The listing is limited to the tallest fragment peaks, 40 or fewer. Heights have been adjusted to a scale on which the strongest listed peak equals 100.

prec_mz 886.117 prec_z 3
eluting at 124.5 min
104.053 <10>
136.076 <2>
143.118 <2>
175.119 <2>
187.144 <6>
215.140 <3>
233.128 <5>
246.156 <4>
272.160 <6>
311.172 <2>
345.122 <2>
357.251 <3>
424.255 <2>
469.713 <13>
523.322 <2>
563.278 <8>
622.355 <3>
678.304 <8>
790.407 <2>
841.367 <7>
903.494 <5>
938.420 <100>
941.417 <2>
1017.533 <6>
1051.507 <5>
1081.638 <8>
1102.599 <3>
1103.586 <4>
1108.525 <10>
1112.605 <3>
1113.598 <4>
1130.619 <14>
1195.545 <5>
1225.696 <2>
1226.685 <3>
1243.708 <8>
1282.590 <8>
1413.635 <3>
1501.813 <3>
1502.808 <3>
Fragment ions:
* 175.119 = y1
* 246.156 = y2
* 563.278 = y5
* 678.304 = y6
* 841.367 = y7
* 938.420 = y8
* 469.713 = y8^2+
* 1051.507 = y9
* 1108.525 = y10
* 1282.590 = y12
* 1413.635 = y13
* 215.140 = b2
* 272.160 = b3
* 790.407 = b8
* 903.494 = b9
* 1017.533 = b11
* 1130.619 = b12
* 1243.708 = b13
* 424.255 = b5-H2O
* 1112.605 = b12-H2O
* 1113.598 = b12-NH3
* 1225.696 = b13-H2O
* 1226.685 = b13-NH3
* 187.144 = a2
* 104.053 = imm. M
* 136.076 = imm. Y
Best match: TLGLGYANIGGLLMSSGIPYDSTEAR
P(correct): 99%
Modified residues: none | Chemical formula: C116H186N30O39S | Observed mass: 2655.329 Da | Order not fixed by the main ion series: T1-L2, L4-N8, S22-E24

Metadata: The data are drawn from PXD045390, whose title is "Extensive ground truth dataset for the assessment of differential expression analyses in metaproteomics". Enzyme used for proteolysis: trypsin. The measurements used Orbitrap Exploris 480 as the mass spectrometer and HCD for fragmentation.